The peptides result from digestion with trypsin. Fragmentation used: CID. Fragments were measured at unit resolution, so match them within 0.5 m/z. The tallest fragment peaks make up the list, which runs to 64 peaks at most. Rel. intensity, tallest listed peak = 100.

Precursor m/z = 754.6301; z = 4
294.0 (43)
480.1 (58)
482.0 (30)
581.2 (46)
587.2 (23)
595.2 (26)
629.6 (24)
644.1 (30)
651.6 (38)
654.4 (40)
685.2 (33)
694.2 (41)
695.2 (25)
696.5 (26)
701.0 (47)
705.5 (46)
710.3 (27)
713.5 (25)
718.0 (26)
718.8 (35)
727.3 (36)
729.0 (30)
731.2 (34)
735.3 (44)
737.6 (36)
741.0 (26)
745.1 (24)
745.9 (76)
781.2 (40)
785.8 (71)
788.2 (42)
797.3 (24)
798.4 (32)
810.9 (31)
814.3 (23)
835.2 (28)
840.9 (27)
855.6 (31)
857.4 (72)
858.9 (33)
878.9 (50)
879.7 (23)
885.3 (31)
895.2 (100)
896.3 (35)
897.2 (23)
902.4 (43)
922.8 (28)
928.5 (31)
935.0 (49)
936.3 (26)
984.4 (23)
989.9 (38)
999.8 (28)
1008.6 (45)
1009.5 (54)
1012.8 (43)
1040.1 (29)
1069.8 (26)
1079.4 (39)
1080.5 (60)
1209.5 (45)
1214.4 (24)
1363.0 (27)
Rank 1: MGVEAVMALLEGTPDTPACVVSLSGNQAVR (85%)
Modifications: none
Chemical formula: C127H215N35O43S3
Theoretical neutral mass: 3014.4875 Da
Precursor error: +1.3 ppm
Bond coverage: 4 of 29
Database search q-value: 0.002
Stretches of unproven order: M1-L9, L10-E11, G12-L23, G25-R30
Assignments: 857.4 (y17^2+ or b17^2+) | 935.0 (b19-H2O^2+) | 902.4 (b9) | 731.2 (y7) | 644.1 (y6) | 1363.0 (b28-H2O^2+) | 936.3 (y19^2+) | 587.2 (y5 or b6)